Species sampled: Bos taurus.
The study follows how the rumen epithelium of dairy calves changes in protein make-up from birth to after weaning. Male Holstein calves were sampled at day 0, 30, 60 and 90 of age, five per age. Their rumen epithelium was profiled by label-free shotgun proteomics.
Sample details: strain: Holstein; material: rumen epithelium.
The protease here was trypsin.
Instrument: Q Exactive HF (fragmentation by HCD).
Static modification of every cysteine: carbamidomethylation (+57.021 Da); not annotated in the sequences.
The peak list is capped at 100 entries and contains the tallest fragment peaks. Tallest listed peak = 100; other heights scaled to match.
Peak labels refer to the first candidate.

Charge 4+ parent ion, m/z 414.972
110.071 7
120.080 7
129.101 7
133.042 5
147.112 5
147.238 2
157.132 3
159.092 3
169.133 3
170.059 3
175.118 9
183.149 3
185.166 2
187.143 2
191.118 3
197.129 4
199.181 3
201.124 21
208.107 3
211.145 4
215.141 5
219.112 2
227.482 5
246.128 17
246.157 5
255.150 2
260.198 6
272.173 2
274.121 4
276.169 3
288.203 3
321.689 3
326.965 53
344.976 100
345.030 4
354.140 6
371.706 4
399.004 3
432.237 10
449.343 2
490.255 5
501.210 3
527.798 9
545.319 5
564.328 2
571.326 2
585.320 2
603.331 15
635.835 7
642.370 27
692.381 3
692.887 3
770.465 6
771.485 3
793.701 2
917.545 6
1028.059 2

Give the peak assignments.
* 110.071 = imm H
* 120.080 = imm F
* 133.042 = imm C(cam)
* 159.092 = imm W
* 175.118 = y1
* 208.107 = y3-NH3^2
* 246.128 = a2
* 246.157 = y2
* 274.121 = b2
* 321.689 = y5^2
* 354.140 = int. TDH
* 432.237 = y3
* 501.210 = int. TDHF
* 527.798 = y8^2
* 545.319 = y4
* 585.320 = y9^2
* 635.835 = y10^2
* 642.370 = y5
* 692.381 = y11^2
* 692.887 = y11^2+i
* 770.465 = y6
* 917.545 = y7

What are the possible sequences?
ICLTDHFKPLWAR (0.99)